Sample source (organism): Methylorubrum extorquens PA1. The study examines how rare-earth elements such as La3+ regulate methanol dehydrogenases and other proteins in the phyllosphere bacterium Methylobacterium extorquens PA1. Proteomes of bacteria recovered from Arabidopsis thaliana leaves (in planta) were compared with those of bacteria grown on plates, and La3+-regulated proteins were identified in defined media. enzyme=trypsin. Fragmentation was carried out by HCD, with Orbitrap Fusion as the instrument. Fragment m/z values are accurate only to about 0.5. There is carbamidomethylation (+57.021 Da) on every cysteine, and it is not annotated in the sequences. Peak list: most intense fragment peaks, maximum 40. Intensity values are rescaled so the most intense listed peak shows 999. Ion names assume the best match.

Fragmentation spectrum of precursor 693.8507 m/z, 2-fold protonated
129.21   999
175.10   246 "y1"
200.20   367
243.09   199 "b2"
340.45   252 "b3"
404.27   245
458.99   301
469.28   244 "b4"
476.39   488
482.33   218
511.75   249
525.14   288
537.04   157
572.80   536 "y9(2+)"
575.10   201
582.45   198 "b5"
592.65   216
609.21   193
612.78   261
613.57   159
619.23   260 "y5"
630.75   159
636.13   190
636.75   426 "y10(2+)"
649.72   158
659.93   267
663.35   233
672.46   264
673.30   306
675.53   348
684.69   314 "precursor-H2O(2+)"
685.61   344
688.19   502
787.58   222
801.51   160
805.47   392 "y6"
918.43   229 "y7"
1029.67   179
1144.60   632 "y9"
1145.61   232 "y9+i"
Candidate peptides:
1) (carb)-AKPEIWSYGHR (0.80)
Observed mass: 1385.687 Da